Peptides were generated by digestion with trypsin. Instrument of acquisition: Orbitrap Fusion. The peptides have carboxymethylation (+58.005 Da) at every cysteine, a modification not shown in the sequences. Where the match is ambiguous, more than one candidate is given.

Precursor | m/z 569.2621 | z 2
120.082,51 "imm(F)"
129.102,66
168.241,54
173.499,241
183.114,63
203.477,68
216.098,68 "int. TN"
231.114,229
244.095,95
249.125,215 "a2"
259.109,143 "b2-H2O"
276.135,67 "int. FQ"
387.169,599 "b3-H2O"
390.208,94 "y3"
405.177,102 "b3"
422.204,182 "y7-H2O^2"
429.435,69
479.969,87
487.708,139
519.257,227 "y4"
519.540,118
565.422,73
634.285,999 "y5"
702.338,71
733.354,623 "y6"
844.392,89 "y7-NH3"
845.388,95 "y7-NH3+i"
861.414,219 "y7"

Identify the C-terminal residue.
R, that is, arginine.

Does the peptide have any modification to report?
Negative.

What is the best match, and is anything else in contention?
1) EFQVDETNR [99%]

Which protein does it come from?
PZP alpha-2-macroglobulin like (PZP, A0A8D0PV72), residues 1338 to 1346; it is shared, with other genes numbering 43.

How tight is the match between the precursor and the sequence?
Against the calculated m/z of 569.2622, the error is -0.1 ppm.